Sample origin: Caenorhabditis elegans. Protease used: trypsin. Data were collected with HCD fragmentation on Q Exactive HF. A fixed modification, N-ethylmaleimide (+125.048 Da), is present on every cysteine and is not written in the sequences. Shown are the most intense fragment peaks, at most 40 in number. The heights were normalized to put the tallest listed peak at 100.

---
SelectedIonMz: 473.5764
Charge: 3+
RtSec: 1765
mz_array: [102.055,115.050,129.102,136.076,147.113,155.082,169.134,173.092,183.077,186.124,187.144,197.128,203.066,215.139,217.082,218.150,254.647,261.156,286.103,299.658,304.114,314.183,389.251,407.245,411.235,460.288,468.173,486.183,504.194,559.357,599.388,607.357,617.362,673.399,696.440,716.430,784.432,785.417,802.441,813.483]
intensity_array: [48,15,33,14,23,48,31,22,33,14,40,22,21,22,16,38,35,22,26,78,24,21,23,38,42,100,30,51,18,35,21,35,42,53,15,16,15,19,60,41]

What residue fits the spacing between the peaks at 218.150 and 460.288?
It works out to 242.138, which fits lysine (K) with a diglycine remnant of ubiquitin (residue mass 242.138).

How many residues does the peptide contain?
Residues: 12.

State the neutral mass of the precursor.
1417.707 Da, where the mass equals 3 times (m/z − 1.00728).

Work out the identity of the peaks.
{"460.288": "y3+", "802.441": "y6+", "673.399": "y5+", "486.183": "b5-H2O+", "102.055": "a1+", "218.150": "y2+", "559.357": "y4+", "129.102": "y1-H2O+", "183.077": "b2-H2O+", "286.103": "int(SDT-H2O)", "304.114": "int(SDT)", "147.113": "y1+", "173.092": "a2+", "785.417": "y6-NH3+", "504.194": "b5+", "784.432": "y6-H2O+"}

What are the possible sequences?
EASDTIENVK[+114.0429]AK
Match confidence: 99%

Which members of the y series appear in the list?
y1, y2, y3, y4, y5 and y6.

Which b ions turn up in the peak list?
b5.